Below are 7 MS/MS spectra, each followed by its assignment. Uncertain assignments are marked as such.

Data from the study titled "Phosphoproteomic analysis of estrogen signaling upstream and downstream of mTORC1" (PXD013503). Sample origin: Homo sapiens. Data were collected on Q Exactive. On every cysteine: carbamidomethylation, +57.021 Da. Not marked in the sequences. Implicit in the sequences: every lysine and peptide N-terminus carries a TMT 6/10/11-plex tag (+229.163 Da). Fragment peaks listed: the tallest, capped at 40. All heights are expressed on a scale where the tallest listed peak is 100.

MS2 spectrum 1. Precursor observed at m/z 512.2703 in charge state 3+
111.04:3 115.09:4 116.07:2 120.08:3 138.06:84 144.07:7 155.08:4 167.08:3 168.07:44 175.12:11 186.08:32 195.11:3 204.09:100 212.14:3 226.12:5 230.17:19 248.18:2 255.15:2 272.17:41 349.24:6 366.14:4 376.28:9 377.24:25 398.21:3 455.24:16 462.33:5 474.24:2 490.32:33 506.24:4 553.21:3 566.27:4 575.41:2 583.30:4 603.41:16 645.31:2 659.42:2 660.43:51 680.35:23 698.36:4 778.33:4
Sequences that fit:
- FLLGPPQGGS(+79.97)PR (prob. 0.99)
Theoretical neutral mass: 1533.7908 Da
Explained intensity: 47%
Fragment annotation:
ion	m/z
y1	175.12
y2	272.17
y5	553.21
y7	778.33
b1	377.24
b2	490.32
b3	603.41
b4	660.43
y2-NH3	255.15
y4-H3PO4	398.21
y5-H3PO4	455.24
y6-H3PO4	583.30
y7-H3PO4	680.35
a1	349.24
a2	462.33
a3	575.41
int GP	155.08
int PP	195.11
int PQ	226.12
imm. F	120.08
cleaved tag	230.17

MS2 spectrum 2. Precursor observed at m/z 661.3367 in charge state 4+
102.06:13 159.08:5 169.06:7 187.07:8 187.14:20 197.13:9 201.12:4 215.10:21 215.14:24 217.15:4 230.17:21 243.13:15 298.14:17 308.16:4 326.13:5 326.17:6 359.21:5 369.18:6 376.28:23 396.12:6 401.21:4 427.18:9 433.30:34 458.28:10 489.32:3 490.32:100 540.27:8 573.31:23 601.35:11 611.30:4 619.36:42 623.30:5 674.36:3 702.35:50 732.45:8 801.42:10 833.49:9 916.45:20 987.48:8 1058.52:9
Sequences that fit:
- EVDEVDAALS(+79.97)DLEITLEGGK isolated at M+1 (prob. 0.98)
Theoretical neutral mass: 2640.3189 Da
Explained intensity: 86%
Fragment annotation:
ion	m/z
y1	376.28
y2	433.30
y2 2+	217.15
y3	490.32
y4	619.36
y5	732.45
y6	833.49
b1	359.21
b2	458.28
b3	573.31
b4	702.35
b5	801.42
b6	916.45
b7	987.48
b8	1058.52
y4-H2O	601.35
a4	674.36
int DA-CO	159.08
int DA	187.07
int IT-CO	187.14
int IT-H2O	197.13
int VD	215.10
int IT	215.14
int LE	243.13
int LS(+79.97)D	396.12
imm. E	102.06
cleaved tag	230.17

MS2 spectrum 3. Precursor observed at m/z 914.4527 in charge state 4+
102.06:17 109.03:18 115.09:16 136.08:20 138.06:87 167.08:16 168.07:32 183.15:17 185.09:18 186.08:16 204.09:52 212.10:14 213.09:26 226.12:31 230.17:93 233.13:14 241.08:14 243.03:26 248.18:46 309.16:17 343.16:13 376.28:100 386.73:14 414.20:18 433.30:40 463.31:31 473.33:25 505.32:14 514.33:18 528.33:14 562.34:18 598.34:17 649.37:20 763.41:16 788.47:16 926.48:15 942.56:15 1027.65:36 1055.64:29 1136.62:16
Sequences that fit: no confident match

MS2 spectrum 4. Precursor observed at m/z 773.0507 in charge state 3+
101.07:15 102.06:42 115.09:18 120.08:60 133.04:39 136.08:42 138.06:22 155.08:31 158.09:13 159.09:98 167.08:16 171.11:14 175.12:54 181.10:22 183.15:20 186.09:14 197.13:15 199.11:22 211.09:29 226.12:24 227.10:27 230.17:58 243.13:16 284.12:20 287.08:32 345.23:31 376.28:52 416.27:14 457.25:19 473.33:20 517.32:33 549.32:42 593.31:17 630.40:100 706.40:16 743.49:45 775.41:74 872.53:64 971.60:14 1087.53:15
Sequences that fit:
- SVTLLEVCGS(+79.97)WPEGFGLR isolated at M+1 (prob. 0.99)
Theoretical neutral mass: 2315.1224 Da
Explained intensity: 68%
Fragment annotation:
ion	m/z
y1	175.12
y3	345.23
y5	549.32
y7	775.41
b2	416.27
b3	517.32
b4	630.40
b5	743.49
b6	872.53
b7	971.60
y1-NH3	158.09
y10-H3PO4	1087.53
int GL	171.11
int PE-CO	199.11
int PE	227.10
int LE	243.13
int PEG	284.12
imm. E	102.06
imm. F	120.08
imm. C(cam)	133.04
imm. W	159.09
cleaved tag	230.17

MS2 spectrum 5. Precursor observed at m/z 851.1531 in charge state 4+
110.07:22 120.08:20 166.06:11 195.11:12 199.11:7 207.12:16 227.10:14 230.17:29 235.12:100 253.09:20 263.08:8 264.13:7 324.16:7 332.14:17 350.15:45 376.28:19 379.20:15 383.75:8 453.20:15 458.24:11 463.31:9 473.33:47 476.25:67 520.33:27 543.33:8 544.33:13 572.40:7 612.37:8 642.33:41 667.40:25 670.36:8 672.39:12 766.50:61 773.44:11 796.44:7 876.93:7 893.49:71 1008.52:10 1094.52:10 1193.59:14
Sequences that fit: no confident match

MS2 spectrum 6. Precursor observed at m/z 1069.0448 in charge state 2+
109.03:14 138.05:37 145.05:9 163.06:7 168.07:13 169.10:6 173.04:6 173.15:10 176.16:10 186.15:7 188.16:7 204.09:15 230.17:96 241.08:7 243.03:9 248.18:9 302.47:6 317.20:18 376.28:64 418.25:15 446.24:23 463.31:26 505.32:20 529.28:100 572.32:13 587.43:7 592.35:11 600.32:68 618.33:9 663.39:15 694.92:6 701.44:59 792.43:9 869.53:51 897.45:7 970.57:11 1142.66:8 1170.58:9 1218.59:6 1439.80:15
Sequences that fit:
- SET(+79.97)APAETATPAPVEK (prob. 0.99)
Theoretical neutral mass: 2136.0757 Da
Explained intensity: 68%
Fragment annotation:
ion	m/z
y1	376.28
y2	505.32
y4	701.44
y6	869.53
y7	970.57
y9	1142.66
y12	1439.80
b1	317.20
b2	446.24
b3-H3PO4	529.28
b4-H3PO4	600.32
b7-H3PO4	897.45
b10-H3PO4	1170.58
a2	418.25
int AP	169.10
cleaved tag	230.17

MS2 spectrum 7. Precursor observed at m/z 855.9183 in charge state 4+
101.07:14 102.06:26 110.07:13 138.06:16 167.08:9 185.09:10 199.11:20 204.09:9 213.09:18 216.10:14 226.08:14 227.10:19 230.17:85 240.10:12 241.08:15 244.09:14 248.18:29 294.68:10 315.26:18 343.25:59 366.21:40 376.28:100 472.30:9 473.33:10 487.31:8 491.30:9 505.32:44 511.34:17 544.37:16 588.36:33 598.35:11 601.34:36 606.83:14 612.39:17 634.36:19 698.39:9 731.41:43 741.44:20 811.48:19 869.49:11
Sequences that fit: unidentified